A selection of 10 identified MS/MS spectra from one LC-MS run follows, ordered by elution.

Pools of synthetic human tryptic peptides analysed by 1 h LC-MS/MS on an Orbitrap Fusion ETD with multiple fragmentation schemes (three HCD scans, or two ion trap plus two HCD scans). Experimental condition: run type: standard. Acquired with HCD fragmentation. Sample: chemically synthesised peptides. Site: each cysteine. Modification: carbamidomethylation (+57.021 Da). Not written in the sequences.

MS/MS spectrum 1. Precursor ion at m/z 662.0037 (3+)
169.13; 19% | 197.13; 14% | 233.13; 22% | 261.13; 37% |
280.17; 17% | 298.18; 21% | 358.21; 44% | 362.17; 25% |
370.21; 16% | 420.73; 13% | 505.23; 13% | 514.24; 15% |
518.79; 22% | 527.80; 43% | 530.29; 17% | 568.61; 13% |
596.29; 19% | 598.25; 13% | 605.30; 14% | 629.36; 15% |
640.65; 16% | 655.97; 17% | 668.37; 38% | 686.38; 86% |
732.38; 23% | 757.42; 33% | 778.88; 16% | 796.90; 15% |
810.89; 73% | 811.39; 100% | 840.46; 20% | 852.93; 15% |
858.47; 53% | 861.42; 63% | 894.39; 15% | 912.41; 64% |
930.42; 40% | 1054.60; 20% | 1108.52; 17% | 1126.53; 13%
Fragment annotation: 686.38 (y8) | 912.41 (b11-H2O) | 858.47 (y10) | 358.21 (y4) | 527.80 (y12(2+)) | 930.42 (b11) | 668.37 (y8-H2O) | 757.42 (y9) | 518.79 (y12-H2O(2+)) | 298.18 (internal-PVT) | 1054.60 (y12) | 840.46 (y10-H2O) | 169.13 (internal-PV-CO) | 280.17 (internal-PVT-H2O) | 530.29 (y6) | 1108.52 (b13-H2O) | 370.21 (y9-H2O(2+)) | 629.36 (y7) | 197.13 (internal-PV) | 420.73 (y10-H2O(2+)) | 1126.53 (b13)
First choice: GSLGTGAEEGAPVTAGVTAPGGK
Estimated confidence: strong
Other candidates: none found

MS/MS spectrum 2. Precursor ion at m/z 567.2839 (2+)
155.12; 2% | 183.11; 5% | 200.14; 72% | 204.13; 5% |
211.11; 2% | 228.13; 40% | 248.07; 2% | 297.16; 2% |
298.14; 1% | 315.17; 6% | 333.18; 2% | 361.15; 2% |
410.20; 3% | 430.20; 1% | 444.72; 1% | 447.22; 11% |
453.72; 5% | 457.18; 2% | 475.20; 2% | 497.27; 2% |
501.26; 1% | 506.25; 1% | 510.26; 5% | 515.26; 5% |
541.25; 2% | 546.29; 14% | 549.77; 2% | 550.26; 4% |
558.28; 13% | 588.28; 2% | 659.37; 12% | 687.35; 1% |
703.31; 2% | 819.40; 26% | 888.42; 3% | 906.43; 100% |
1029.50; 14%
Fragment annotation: 906.43 (y8) | 200.14 (a2) | 228.13 (b2) | 819.40 (y7) | 546.29 (y5) | 558.28 (p-H2O(2+)) | 659.37 (y6) | 447.22 (y4) | 315.17 (b3) | 510.26 (y9(2+)) | 204.13 (y2) | 453.72 (y8(2+)) | 888.42 (y8-H2O) | 410.20 (y7(2+)) | 333.18 (y3) | 248.07 (internal-SC) | 297.16 (b3-H2O) | 457.18 (b4-H2O) | 588.28 (b5) | 211.11 (b2-NH3) | 361.15 (internal-LSC) | 475.20 (b4) | 444.72 (y8-H2O(2+)) | 501.26 (y9-H2O(2+)) | 430.20 (y4-NH3) | 687.35 (b6) | 298.14 (b3-NH3)
First choice: NLSCIVNEGK
Estimated confidence: very strong
Other candidates: none found

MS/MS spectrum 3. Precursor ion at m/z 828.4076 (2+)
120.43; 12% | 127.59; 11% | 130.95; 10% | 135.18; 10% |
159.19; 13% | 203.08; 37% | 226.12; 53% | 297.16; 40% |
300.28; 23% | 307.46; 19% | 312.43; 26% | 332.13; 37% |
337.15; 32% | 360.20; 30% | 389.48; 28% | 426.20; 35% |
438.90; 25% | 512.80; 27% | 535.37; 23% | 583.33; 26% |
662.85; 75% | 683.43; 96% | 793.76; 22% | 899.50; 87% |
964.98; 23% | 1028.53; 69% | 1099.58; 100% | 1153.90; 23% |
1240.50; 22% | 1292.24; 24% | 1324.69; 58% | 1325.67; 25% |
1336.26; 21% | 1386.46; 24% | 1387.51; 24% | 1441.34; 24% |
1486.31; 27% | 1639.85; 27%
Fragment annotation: 1099.58 (y11) | 683.43 (y7) | 899.50 (y9) | 662.85 (y13(2+)) | 1028.53 (y10) | 1324.69 (y13) | 226.12 (internal-PQ) | 297.16 (internal-PQA) | 203.08 (b2) | 332.13 (b3) | 426.20 (internal-AEPQ) | 360.20 (y4)
First choice: MAEPQAESEPLLGGAR
Estimated confidence: strong
Other candidates: none found

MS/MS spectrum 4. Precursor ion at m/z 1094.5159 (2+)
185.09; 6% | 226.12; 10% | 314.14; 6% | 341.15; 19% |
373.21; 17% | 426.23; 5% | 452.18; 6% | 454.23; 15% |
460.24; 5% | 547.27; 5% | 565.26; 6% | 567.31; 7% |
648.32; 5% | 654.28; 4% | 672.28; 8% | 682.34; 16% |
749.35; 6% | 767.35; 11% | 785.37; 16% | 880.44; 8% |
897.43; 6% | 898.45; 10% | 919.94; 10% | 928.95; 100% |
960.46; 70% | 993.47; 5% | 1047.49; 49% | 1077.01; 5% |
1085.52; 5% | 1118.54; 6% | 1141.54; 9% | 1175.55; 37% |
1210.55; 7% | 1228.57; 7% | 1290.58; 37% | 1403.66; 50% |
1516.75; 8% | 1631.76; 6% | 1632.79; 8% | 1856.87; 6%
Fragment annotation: 928.95 (y19(2+)) | 960.46 (y10) | 1403.66 (y15) | 1047.49 (y11) | 1290.58 (y14) | 1175.55 (y13) | 341.15 (internal-PQD) | 373.21 (y3) | 682.34 (internal-PQDILD) | 785.37 (b7) | 454.23 (internal-PQDI) | 767.35 (b7-H2O) | 226.12 (internal-PQ) | 898.45 (b8) | 919.94 (y19-H2O(2+)) | 1141.54 (b11) | 1516.75 (y16) | 672.28 (b6) | 567.31 (internal-PQDIL) | 1228.57 (b12) | 1210.55 (b12-H2O) | 1631.76 (y17) | 185.09 (b2-H2O) | 314.14 (b3-H2O) | 1118.54 (y12) | 1856.87 (y19) | 648.32 (y6) | 1085.52 (p-H2O(2+)) | 547.27 (y5) | 460.24 (y4) | 993.47 (y20(2+)) | 654.28 (b6-H2O)
First choice: TTEPQDILDGASPGGTTSSPEK
Estimated confidence: very strong
Other candidates: none found

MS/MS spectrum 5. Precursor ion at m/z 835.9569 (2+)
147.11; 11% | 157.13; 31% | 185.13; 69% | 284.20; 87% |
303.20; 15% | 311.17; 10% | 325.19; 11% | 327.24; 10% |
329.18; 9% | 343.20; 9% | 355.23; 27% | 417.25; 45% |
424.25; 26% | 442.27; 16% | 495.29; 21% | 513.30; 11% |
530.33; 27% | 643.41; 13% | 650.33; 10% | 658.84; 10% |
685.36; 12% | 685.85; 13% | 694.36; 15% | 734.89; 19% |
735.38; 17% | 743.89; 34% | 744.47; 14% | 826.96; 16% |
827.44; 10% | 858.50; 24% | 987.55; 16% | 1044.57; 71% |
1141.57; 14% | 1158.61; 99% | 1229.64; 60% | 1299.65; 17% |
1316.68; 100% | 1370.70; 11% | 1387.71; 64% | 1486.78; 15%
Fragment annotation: 1316.68 (y13) | 1158.61 (y11) | 284.20 (b3) | 1044.57 (y10) | 185.13 (b2) | 1387.71 (y14) | 1229.64 (y12) | 417.25 (y4) | 743.89 (y15(2+)) | 157.13 (a2) | 530.33 (y5) | 355.23 (b4) | 424.25 (b5-H2O) | 858.50 (y8) | 495.29 (b6-H2O) | 734.89 (y15-H2O(2+)) | 735.38 (y15-NH3(2+)) | 1299.65 (y13-NH3) | 987.55 (y9) | 826.96 (p-H2O(2+)) | 442.27 (b5) | 1486.78 (y15) | 303.20 (y3) | 694.36 (y14(2+)) | 643.41 (y6) | 685.85 (y14-NH3(2+)) | 685.36 (y14-H2O(2+)) | 147.11 (y1) | 513.30 (b6) | 1370.70 (y14-NH3) | 650.33 (y13-NH3(2+)) | 658.84 (y13(2+)) | 827.44 (p-NH3(2+)) | 311.17 (internal-NTL-H2O) | 327.24 (a4) | 329.18 (internal-NTL)
First choice: AIVASANGENTLINGVK
Estimated confidence: very strong
Other candidates: none found

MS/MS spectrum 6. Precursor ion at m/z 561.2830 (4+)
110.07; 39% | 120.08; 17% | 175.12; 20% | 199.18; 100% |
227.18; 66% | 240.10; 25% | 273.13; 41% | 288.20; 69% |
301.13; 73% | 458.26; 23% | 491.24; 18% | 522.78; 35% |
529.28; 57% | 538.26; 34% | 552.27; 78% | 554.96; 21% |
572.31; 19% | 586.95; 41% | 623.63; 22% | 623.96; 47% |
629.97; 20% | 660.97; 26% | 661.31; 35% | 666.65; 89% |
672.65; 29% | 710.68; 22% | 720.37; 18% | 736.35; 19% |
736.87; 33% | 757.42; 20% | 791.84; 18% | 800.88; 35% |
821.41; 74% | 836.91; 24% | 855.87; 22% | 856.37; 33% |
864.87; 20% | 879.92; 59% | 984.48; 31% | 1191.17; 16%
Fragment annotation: 199.18 (a2) | 288.20 (y2) | 227.18 (b2) | 879.92 (y16(2+)) | 586.95 (y16(3+)) | 110.07 (imm H) | 800.88 (y14(2+)) | 672.65 (y18(3+)) | 175.12 (y1) | 736.35 (y13(2+)) | 491.24 (y13(3+)) | 120.08 (imm F)
First choice: LLEQSAESFLHVSHSSSDIR
Estimated confidence: strong
Other candidates: none found

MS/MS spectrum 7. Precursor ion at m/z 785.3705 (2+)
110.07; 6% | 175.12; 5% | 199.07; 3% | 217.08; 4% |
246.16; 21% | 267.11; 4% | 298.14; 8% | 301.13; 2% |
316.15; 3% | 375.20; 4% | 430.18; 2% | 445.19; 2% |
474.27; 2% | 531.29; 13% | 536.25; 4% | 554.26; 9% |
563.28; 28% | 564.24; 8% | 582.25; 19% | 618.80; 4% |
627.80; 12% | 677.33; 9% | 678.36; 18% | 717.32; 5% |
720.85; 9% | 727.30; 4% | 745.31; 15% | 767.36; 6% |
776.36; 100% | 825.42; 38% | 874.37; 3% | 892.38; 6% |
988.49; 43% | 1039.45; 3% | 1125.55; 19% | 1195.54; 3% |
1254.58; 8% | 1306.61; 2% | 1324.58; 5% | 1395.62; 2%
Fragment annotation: 776.36 (p-H2O(2+)) | 988.49 (y8) | 825.42 (y7) | 563.28 (y9(2+)) | 246.16 (y2) | 582.25 (b5) | 1125.55 (y9) | 678.36 (y6) | 745.31 (b6) | 531.29 (y5) | 627.80 (y10(2+)) | 677.33 (y11(2+)) | 720.85 (y12(2+)) | 554.26 (a5) | 298.14 (b3-H2O) | 564.24 (b5-H2O) | 1254.58 (y10) | 892.38 (b7) | 110.07 (imm H) | 175.12 (y1) | 1324.58 (b11) | 717.32 (a6) | 618.80 (y10-H2O(2+)) | 727.30 (b6-H2O) | 375.20 (y3) | 217.08 (b2) | 267.11 (internal-EH) | 316.15 (b3) | 1039.45 (b8) | 1195.54 (b10) | 199.07 (b2-H2O) | 874.37 (b7-H2O) | 445.19 (b4) | 301.13 (internal-HY) | 1395.62 (b12) | 474.27 (y4)
First choice: ESVEHYFFGVEAR
Estimated confidence: very strong
Other candidates: none found

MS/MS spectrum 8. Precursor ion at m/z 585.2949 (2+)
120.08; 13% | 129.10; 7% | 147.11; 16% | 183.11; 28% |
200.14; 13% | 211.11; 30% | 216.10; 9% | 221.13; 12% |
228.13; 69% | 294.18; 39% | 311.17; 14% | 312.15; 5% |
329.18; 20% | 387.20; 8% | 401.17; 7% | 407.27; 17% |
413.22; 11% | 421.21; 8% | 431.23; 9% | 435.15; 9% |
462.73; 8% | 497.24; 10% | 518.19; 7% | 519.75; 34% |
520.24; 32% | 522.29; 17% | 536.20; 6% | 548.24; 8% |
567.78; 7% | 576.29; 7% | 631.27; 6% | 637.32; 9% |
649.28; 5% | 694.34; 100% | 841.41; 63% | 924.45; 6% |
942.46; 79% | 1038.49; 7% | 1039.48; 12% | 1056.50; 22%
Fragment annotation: 694.34 (y6) | 942.46 (y8) | 228.13 (b2) | 841.41 (y7) | 294.18 (y2) | 519.75 (y9-H2O(2+)) | 520.24 (y9-NH3(2+)) | 211.11 (b2-NH3) | 1056.50 (y9) | 329.18 (b3) | 522.29 (y4) | 407.27 (y3) | 147.11 (y1) | 311.17 (b3-H2O) | 200.14 (a2) | 120.08 (imm F) | 1039.48 (y9-NH3) | 216.10 (internal-NT) | 637.32 (y5) | 435.15 (internal-FGDD) | 462.73 (y8-H2O(2+)) | 421.21 (y7(2+)) | 401.17 (internal-GDDI) | 576.29 (p-H2O(2+)) | 1038.49 (y9-H2O) | 129.10 (y1-H2O) | 924.45 (y8-H2O) | 631.27 (b6-NH3) | 312.15 (b3-NH3)
First choice: LNTFGDDIFK
Estimated confidence: very strong
Other candidates: none found

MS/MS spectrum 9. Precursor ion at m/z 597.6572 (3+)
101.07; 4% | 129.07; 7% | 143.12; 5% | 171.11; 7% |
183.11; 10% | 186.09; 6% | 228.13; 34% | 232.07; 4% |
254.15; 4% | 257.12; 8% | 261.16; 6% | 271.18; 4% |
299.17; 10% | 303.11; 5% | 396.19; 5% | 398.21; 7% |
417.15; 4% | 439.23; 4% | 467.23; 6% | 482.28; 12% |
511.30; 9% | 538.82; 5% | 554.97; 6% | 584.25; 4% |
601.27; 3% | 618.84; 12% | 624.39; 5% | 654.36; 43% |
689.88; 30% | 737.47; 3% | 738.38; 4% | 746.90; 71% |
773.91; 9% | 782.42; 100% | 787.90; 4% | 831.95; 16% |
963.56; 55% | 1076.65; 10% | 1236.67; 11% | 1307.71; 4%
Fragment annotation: 782.42 (y14(2+)) | 746.90 (y13(2+)) | 963.56 (y8) | 654.36 (y11(2+)) | 228.13 (b3) | 689.88 (y12(2+)) | 831.95 (y15(2+)) | 482.28 (y8(2+)) | 618.84 (y10(2+)) | 1236.67 (y10) | 1076.65 (y9) | 299.17 (b4) | 773.91 (y14-NH3(2+)) | 511.30 (y4) | 257.12 (internal-ANA) | 398.21 (y3) | 171.11 (internal-AV) | 129.07 (b2) | 186.09 (internal-AN) | 467.23 (b6-NH3) | 261.16 (y2) | 554.97 (y15(3+)) | 396.19 (b5-NH3) | 143.12 (internal-AV-CO) | 303.11 (internal-AAC) | 624.39 (y5) | 538.82 (y9(2+)) | 417.15 (internal-NAAC) | 1307.71 (y11) | 271.18 (a4) | 101.07 (a2) | 232.07 (internal-AC) | 737.47 (y6)
First choice: GAVANAACLPELILHNK
Estimated confidence: very strong
Other candidates: none found

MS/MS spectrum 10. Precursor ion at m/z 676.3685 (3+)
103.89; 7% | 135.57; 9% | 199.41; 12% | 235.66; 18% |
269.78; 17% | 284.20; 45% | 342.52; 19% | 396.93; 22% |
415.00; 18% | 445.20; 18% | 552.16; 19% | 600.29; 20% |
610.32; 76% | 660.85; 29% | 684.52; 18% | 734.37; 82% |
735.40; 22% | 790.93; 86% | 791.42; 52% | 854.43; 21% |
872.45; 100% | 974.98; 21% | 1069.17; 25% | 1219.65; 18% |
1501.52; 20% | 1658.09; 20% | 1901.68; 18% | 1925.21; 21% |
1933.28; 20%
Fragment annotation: 872.45 (y14(2+)) | 790.93 (y13(2+)) | 734.37 (y12(2+)) | 610.32 (y10(2+)) | 284.20 (b3) | 660.85 (y11(2+)) | 1219.65 (y10)
First choice: GLIYLFTPNMHILQNPR
Estimated confidence: strong
Other candidates: none found